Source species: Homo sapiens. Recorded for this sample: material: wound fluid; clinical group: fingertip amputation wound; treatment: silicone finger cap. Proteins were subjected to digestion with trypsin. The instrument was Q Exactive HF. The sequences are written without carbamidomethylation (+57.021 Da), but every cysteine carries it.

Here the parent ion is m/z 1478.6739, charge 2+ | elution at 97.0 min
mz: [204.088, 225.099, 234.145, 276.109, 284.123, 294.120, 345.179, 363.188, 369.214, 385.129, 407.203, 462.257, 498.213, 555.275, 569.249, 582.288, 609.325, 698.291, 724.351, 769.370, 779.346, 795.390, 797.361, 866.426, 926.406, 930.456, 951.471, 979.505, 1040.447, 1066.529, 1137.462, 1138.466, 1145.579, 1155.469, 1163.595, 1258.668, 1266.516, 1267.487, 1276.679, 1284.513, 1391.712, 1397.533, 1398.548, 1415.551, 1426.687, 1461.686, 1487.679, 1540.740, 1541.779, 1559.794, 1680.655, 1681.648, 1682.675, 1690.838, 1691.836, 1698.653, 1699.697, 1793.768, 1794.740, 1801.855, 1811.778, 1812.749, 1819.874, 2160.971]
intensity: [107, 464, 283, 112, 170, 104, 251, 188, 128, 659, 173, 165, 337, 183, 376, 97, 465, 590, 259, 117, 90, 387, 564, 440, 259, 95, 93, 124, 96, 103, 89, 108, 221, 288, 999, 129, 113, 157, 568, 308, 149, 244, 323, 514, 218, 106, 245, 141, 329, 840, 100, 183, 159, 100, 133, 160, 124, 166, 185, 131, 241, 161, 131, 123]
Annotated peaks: b2 at 225.099 | y2 at 234.145 | y3-H2O at 345.179 | y3 at 363.188 | internal PSLA at 369.214 | b3 at 385.129 | y4 at 462.257 | b4 at 498.213 | internal PSLAAD at 555.275 | b5 at 569.249 | y5 at 609.325 | b6 at 698.291 | y6 at 724.351 | a7 at 769.370 | b7-H2O at 779.346 | y7 at 795.390 | b7 at 797.361 | y8 at 866.426 | b8 at 926.406 | y9 at 979.505 | b9 at 1040.447 | y10 at 1066.529 | b10-H2O at 1137.462 | b10-H2O isotope at 1138.466 | y11-H2O at 1145.579 | b10 at 1155.469 | y11 at 1163.595 | y12-H2O at 1258.668 | b11-H2O at 1266.516 | b11-NH3 at 1267.487 | y12 at 1276.679 | b11 at 1284.513 | b12-H2O at 1397.533 | b12-H2O isotope at 1398.548 | b12 at 1415.551 | y15 at 1541.779 | b15 at 1680.655 | b15 isotope at 1681.648 | b16 at 1793.768 | y17 at 1801.855
Candidate: SHCIAEVENDEMPAD[-18.0106]LPSLAADFVESK, uncertain / SHCIAEVENDE[-18.0106]MPADLPSLAADFVESK, outside chance / SHCIAEVENDEMPADLPS[-18.0106]LAADFVESK, outside chance